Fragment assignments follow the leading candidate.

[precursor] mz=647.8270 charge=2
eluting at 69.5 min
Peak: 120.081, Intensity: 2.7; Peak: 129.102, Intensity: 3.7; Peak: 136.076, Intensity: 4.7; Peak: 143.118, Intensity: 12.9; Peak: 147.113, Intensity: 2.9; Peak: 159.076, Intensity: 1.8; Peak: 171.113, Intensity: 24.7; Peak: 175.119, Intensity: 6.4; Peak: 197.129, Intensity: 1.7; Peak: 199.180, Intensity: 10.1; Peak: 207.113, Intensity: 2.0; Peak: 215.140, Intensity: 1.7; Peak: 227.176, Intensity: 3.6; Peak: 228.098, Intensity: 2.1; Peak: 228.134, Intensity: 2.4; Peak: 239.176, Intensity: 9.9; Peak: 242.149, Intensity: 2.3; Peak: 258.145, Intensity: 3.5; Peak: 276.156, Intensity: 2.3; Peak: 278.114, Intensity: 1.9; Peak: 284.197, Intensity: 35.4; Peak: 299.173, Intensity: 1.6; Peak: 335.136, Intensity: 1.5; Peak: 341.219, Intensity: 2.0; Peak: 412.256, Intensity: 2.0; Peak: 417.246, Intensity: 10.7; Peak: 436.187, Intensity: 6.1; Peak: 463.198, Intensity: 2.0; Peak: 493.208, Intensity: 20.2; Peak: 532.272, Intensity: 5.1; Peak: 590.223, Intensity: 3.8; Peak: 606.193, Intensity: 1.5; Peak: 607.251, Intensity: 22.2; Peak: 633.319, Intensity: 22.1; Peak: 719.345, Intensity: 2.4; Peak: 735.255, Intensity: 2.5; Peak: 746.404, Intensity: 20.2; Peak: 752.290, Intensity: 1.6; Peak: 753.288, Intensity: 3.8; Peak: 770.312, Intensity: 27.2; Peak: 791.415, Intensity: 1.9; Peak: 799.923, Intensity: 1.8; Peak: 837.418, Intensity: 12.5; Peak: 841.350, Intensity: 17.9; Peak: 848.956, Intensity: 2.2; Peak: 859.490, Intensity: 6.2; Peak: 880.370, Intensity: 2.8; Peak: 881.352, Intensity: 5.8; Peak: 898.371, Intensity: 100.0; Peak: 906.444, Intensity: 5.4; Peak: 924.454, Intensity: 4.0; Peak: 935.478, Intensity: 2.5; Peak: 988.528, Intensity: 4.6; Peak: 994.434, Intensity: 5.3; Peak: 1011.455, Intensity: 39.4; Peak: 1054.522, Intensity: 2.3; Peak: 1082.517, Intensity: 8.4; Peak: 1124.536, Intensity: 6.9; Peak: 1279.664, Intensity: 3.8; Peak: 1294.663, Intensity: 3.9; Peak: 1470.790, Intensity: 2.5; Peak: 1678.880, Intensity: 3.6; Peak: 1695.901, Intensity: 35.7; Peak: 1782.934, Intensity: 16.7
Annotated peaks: 147.113 = y1 +K | 276.156 = y2 +E | 436.187 = y3 +C[+57.0215] | 493.208 = y4 +G | 607.251 = y5 +N | 770.312 = y6 +Y | 841.350 = y7 +A | 898.371 = y8 +G | 1011.455 = y9 +L | 1124.536 = y10 +L | 171.113 = b2 +GL | 284.197 = b3 +L | 129.102 = y1-H2O | 258.145 = y2-H2O | 590.223 = y5-NH3 | 753.288 = y6-NH3 | 880.370 = y8-H2O | 881.352 = y8-NH3 | 994.434 = y9-NH3 | 143.118 = a2 | 199.180 = internal-LL-CO | 227.176 = internal-LL | 242.149 = internal-LGA | 278.114 = internal-YN | 335.136 = internal-YNG | 136.076 = immonium Y
Possible identities: {"GLLLGAYNGC[+57.0215]EK": "99%"}
Modifications: carbamidomethylation on C10 | Molecular formula: C56H91N15O18S | Theoretical neutral mass: 1293.6387 Da | Share of listed intensity explained: 62% | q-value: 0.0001 | Source protein: Cytosol aminopeptidase (g.14109, A0A1B6FE83)

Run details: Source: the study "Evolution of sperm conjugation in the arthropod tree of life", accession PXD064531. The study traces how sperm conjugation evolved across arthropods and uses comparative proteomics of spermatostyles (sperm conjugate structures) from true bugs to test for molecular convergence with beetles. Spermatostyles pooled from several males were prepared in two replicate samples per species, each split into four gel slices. Conditions of this sample: organism: Cuerna striata; material: spermatostyles (pooled from several males); extract: SDS-PAGE gel slice, in-gel tryptic digest; fraction: gel slice 3. Peptides were generated by digestion with trypsin. Run on Orbitrap Fusion Lumos.